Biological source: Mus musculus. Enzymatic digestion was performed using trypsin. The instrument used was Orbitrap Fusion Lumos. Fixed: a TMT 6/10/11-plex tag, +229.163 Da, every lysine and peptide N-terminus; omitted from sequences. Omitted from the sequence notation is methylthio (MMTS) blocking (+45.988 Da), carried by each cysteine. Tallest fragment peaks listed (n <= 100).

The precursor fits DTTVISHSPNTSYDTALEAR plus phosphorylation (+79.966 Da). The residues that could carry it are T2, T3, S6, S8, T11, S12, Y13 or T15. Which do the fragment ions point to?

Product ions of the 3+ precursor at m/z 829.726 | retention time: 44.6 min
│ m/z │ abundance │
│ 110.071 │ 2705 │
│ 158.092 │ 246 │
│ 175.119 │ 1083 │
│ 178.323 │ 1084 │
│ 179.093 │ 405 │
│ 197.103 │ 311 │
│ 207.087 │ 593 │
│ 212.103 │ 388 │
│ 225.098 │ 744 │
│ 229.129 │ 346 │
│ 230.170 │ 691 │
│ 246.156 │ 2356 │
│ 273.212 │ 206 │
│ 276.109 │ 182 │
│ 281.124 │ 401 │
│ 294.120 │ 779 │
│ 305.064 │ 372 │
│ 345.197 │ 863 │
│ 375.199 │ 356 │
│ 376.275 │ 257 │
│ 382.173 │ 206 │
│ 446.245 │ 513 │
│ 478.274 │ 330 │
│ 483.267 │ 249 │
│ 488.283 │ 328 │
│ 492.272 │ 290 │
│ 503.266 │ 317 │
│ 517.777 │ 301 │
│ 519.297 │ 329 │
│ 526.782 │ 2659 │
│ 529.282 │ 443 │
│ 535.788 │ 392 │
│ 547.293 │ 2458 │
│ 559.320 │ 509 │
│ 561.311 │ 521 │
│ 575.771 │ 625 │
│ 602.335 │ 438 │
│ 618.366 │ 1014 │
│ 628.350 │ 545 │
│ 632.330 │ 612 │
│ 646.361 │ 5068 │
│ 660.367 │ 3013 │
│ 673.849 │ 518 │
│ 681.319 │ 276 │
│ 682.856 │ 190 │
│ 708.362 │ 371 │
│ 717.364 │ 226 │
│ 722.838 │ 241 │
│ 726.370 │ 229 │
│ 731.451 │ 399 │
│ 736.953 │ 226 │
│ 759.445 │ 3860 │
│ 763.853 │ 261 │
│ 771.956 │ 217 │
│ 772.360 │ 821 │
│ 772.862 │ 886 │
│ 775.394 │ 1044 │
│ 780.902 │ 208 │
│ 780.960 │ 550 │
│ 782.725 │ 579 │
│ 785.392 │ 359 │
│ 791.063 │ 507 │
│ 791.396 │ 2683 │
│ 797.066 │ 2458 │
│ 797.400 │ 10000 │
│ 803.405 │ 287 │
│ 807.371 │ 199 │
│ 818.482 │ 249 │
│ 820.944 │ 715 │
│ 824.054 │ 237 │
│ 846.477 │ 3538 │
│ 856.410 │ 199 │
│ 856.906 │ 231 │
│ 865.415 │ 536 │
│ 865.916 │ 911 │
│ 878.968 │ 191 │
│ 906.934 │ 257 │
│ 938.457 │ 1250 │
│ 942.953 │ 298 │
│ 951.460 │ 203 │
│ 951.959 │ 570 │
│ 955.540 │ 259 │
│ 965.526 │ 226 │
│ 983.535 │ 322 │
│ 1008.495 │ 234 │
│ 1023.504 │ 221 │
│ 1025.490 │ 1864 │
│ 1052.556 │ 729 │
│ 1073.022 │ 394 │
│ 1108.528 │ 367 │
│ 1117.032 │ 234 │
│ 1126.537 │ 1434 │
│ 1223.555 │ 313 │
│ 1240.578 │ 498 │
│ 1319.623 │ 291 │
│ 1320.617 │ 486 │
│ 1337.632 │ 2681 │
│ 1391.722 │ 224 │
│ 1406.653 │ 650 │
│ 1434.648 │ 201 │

Looking at b7(2+) at 492.272, b6 at 846.477 and b7 at 983.535, the match is with S8, not with S6. Judged by b8(2+) at 575.771, y10 at 1126.537 and y12 at 1337.632, the fit is to S8 and not to T11. Fits S8, not S12: y9 at 1025.490, y10 at 1126.537 and y12 at 1337.632. The modification lies on S8, hence DTTVISHS(ph)PNTSYDTALEAR.

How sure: 99%
Peak assignments:
mz,ion
175.12,y1
246.16,y2
375.20,y3
488.28,y4
559.32,y5
660.37,y6
775.39,y7
938.46,y8
1025.49,y9
1126.54,y10
1240.58,y11
1337.63,y12
345.20,b1
446.25,b2
547.29,b3
646.36,b4
759.45,b5
846.48,b6
983.54,b7
492.27,b7(2+)
575.77,b8(2+)
681.32,b10(2+)
158.09,y1-NH3
229.13,y2-NH3
1108.53,y10-H2O
1223.56,y11-NH3
1319.62,y12-H2O
1320.62,y12-NH3
1406.65,y13-H3PO4
772.36,y14-H3PO4(2+)
529.28,b3-H2O
628.35,b4-H2O
965.53,b7-H2O
483.27,b7-H2O(2+)
1052.56,b8-H3PO4
526.78,b8-H3PO4(2+)
632.33,b10-H3PO4(2+)
682.86,b11-H3PO4(2+)
722.84,b11-H2O(2+)
726.37,b12-H3PO4(2+)
865.42,b14-H3PO4(2+)
951.46,b16-H3PO4(2+)
519.30,a3
618.37,a4
731.45,a5
818.48,a6
955.54,a7
797.07,p-H3PO4(3+)
824.05,p-NH3(3+)
197.10,SH-CO internal
207.09,SH-H2O internal
212.10,PN internal
225.10,SH internal
305.06,HS(ph) internal
110.07,imm. H
230.17,intact tag
772.86,y14-H3PO4(2+) 13C
865.92,b14-H3PO4(2+) 13C